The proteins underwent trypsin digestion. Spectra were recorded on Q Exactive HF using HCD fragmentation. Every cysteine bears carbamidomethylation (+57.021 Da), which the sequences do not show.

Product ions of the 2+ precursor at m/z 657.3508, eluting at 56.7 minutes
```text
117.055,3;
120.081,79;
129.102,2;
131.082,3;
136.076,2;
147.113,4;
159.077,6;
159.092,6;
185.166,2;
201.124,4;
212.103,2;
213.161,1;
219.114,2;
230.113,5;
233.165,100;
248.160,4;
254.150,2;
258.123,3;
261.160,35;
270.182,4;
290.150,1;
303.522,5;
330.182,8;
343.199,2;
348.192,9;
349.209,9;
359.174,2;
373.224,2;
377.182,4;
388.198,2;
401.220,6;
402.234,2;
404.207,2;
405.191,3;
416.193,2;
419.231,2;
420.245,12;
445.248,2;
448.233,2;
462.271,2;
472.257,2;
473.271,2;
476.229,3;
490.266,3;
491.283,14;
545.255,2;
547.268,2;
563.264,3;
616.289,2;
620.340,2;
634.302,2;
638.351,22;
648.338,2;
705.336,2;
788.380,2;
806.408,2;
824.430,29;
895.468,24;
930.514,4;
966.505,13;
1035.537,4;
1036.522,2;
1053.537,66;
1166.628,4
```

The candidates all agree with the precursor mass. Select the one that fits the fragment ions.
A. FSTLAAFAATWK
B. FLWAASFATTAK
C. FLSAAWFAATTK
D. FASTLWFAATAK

Answer: C (FLSAAWFAATTK). Tally of matched b and y ions: 2 for A, 7 for B, 16 for C and 3 for D.

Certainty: 99%
Marked peaks:
y(1)+ 147.113
y(2)+ 248.160
y(3)+ 349.209
y(4)+ 420.245
y(5)+ 491.283
y(6)+ 638.351
y(7)+ 824.430
y(8)+ 895.468
y(8)++ 448.233
y(9)+ 966.505
y(10)+ 1053.537
y(11)+ 1166.628
b(2)+ 261.160
b(3)+ 348.192
b(4)+ 419.231
b(5)+ 490.266
y(1)-H2O+ 129.102
y(4)-H2O+ 402.234
y(5)-H2O+ 473.271
y(6)-H2O+ 620.340
y(7)-NH3++ 404.207
b(3)-H2O+ 330.182
b(4)-H2O+ 401.220
b(5)-H2O+ 472.257
a(2)+ 233.165
a(5)+ 462.271
precursor-H2O++ 648.338
SA-CO internal 131.082
SA internal 159.077
LS internal 201.124
SAA-H2O internal 212.103
FA internal 219.114
SAA internal 230.113
AW internal 258.123
FAA internal 290.150
LSAA internal 343.199
AWF internal 405.191
SAAW internal 416.193
AAWF internal 476.229
immonium F 120.081
immonium W 159.092